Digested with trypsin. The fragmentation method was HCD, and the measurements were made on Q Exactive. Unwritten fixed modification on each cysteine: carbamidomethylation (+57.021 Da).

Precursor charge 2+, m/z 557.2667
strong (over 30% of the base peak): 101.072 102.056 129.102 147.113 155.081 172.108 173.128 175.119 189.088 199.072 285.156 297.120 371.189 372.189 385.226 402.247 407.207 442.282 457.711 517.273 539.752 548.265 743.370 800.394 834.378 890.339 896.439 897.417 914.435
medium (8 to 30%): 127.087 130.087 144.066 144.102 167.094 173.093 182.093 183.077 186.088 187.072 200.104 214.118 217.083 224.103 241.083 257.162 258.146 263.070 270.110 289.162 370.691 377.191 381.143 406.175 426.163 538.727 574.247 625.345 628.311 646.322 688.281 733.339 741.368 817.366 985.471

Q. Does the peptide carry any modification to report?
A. The answer is no.

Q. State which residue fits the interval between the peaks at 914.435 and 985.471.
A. Gap 71.036: alanine (A), residue mass 71.037.

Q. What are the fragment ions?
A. 101.072 (a1+); 102.056 (imm. E); 127.087 (internal-GP-CO); 155.081 (internal-GP); 172.108 (a2+); 175.119 (y1+); 182.093 (b2-H2O+); 183.077 (b2-NH3+); 186.088 (internal-AN); 200.104 (b2+); 289.162 (y2+); 297.120 (b3-NH3+); 372.189 (y6++); 402.247 (y3+); 517.273 (y4+); 548.265 (precursor-H2O++); 628.311 (y5-H2O+); 646.322 (y5+); 743.370 (y6+); 800.394 (y7+); 897.417 (y8-NH3+); 914.435 (y8+); 985.471 (y9+)

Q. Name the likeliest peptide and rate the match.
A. QANGPEDLNR [99%]

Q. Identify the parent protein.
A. Destrin (DSTN, P18359, Gallus gallus), residues 136 to 145; it is shared, with other genes numbering 9.

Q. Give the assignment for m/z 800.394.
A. Peak at m/z 800.394, assigned y7+: the last 7 residues (GPEDLNR), charge 1+.

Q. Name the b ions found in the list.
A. b2.

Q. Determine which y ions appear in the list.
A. y1, y2, y3, y4, y5, y6, y7, y8 and y9.